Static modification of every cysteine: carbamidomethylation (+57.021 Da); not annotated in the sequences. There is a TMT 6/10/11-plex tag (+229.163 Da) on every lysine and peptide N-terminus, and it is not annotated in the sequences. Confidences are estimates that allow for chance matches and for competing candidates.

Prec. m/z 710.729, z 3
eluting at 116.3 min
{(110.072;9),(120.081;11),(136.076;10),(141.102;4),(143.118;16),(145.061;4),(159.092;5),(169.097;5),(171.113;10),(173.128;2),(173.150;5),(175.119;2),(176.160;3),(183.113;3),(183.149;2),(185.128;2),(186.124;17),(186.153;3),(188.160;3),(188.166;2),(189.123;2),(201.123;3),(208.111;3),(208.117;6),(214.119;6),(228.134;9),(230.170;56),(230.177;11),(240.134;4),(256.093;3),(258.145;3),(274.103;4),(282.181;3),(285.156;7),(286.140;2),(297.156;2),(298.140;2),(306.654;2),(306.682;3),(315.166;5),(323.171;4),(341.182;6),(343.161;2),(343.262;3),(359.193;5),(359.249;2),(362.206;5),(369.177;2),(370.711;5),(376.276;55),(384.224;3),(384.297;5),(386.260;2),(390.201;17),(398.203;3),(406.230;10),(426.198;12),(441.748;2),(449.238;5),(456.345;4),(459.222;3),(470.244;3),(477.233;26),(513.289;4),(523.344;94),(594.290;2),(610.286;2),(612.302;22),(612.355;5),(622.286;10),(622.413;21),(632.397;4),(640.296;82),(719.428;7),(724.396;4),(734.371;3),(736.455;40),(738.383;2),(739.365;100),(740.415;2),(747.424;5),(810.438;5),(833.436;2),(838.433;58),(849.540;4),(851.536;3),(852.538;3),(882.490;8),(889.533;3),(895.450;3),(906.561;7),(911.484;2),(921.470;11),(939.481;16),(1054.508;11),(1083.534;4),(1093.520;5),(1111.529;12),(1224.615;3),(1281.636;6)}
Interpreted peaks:
- imm. F, 120.08
- imm. Y, 136.08
- int. GL-CO, 143.12
- int. GL, 171.11
- int. VT-CO, 173.13
- int. VT-H2O, 183.11
- int. NV-CO, 186.12
- int. VT, 201.12
- int. NV, 214.12
- int. IN, 228.13
- cleaved tag, 230.17
- int. TN[+0.9840]G-H2O, 256.09
- int. TN[+0.9840]G, 274.10
- int. GIN, 285.16
- int. N[+0.9840]GL, 286.14
- int. N[+0.9840]GLG, 343.16
- y1-NH3, 359.25
- a1, 362.21
- y1, 376.28
- int. GINV, 384.22
- b1, 390.20
- a2, 449.24
- b2-H2O, 459.22
- b2, 477.23
- y2, 523.34
- a3, 612.30
- b3-H2O, 622.29
- y3, 622.41
- b3, 640.30
- y4-NH3, 719.43
- y4, 736.46
- b4, 739.37
- a5, 810.44
- b5, 838.43
- y5, 849.54
- y6-NH3, 889.53
- y6, 906.56
- a6, 911.48
- b6-H2O, 921.47
- b6, 939.48
- b7, 1054.51
- a8, 1083.53
- b8-H2O, 1093.52
- b8, 1111.53
- b9, 1224.62
- b10, 1281.64
Proposed sequence: CSYVVTN[+0.9840]GLGINVFK
Match confidence: 0.99
PTMs: deamidation on N7
Monoisotopic mass: 2129.1597 Da
Matched intensity: 79%
Bonds covered: 14 of 14
Protein: Nicotinamide phosphoribosyltransferase (NAMPT, P43490)
Protein positions: 401-415

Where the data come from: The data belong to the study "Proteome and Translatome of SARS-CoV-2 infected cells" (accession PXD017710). This sample is of Homo sapiens origin. Sample conditions: run type: fraction series; material: cells; fraction: 7. Digestion enzyme: trypsin. Instrument and fragmentation method: Q Exactive HF, HCD.